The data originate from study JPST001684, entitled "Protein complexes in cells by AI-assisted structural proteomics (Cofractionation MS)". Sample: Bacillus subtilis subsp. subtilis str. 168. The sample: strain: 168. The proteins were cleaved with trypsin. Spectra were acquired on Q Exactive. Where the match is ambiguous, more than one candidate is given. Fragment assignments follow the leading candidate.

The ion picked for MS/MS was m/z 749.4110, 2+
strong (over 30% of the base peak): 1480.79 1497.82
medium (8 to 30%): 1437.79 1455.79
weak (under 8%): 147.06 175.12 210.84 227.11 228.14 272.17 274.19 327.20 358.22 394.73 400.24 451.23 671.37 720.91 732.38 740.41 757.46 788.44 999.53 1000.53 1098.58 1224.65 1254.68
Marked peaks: 175.12 y1, 274.19 y2, 757.46 y6, 1098.58 y9, 1254.68 y10, 400.24 b3, 1224.65 b10, 227.11 b2-NH3, 740.41 parent-H2O++, 1497.82 parent
First choice: SRRPEDIIQEVR
Est. probability: 90%
Modified residues: none
Monoisotopic mass: 1496.8059 Da
Precursor mass error: +1.0 ppm
Share of listed intensity explained: 61%
Bonds covered: 5 of 11
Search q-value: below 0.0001
Protein: tRNA-2-methylthio-N(6)-dimethylallyladenosine synthase (miaB, O31778)
Location: 239-250
Organism: Bacillus subtilis
Observed mass: 1496.807 Da